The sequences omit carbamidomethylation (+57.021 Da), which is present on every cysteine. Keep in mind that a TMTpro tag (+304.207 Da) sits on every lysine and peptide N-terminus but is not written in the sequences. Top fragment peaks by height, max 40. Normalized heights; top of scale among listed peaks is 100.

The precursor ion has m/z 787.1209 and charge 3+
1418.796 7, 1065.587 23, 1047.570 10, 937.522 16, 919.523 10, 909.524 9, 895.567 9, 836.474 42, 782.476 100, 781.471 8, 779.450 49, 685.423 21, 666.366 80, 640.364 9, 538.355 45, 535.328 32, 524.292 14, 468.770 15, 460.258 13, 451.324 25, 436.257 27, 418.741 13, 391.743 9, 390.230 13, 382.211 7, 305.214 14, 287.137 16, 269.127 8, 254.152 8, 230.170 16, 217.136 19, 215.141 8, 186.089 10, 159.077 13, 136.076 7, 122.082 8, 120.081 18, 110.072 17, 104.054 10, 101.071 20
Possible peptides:
  MVMLGTQLTGQLPFSK	0.99
Modifications: only the fixed ones | Molecular formula: C94[13C]14H181N21[15N]4O28S2 | Theoretical neutral mass: 2358.3300 Da | Mass error: +4.6 ppm | Cleavages seen: 12 of 15 | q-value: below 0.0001 | Precursor neutral mass: 2358.341 Da | Stretches of unproven order: L8-Q11
Peak annotations: 101.071 = imm Q; 104.054 = imm M; 120.081 = imm F; 159.077 = int(GT); 186.089 = int(GQ); 215.141 = int(LT); 269.127 = int(GTQ-H2O); 287.137 = int(GTQ); 305.214 = intact tag; 391.743 = y4^2; 436.257 = b1; 451.324 = y1; 535.328 = b2; 538.355 = y2; 666.366 = b3; 685.423 = y3; 779.450 = b4; 782.476 = y4; 836.474 = b5; 895.567 = y5; 909.524 = a6; 919.523 = b6-H2O; 937.522 = b6; 1047.570 = b7-H2O; 1065.587 = b7

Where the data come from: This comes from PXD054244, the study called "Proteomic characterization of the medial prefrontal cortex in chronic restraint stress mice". The origin of the sample is Mus musculus. Experimental condition: material: medial prefrontal cortex. Proteins were cut into peptides with trypsin. These spectra were measured on Orbitrap Fusion Lumos.